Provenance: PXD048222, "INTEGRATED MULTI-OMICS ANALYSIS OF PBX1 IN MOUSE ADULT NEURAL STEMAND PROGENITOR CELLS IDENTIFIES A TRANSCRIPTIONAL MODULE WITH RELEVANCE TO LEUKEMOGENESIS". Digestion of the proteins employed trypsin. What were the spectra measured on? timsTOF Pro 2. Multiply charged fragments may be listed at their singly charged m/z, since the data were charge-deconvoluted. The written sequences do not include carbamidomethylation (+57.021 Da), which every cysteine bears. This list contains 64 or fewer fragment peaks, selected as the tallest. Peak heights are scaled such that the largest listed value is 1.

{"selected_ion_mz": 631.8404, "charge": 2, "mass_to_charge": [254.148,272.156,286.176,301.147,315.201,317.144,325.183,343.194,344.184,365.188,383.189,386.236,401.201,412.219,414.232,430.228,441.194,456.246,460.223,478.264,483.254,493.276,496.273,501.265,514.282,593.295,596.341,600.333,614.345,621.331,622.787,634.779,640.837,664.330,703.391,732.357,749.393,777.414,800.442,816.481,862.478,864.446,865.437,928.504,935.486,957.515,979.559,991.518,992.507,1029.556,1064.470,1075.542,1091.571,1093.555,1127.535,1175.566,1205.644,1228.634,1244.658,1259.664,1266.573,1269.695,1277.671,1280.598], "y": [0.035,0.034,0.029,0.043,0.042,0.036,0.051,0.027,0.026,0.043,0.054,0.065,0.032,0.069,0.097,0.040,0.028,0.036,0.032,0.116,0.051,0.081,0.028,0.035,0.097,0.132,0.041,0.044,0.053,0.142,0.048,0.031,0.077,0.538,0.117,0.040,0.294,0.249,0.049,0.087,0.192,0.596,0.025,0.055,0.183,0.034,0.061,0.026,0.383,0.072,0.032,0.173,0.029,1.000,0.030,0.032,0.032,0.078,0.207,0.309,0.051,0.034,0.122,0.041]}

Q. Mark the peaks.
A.
493.276 y4
621.331 y5 +Q
749.393 y6 +Q
862.478 y7 +L
991.518 y8 +E
496.273 y8^2
1205.644 y10 +LT
272.156 b3 +GLT
401.201 b4 +E
514.282 b5 +L
732.357 y6-NH3
1075.542 y9-NH3
254.148 b3-H2O
383.189 b4-H2O

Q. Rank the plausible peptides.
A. GLTELQQQFAK (confidence 99%)

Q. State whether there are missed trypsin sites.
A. Zero missed sites.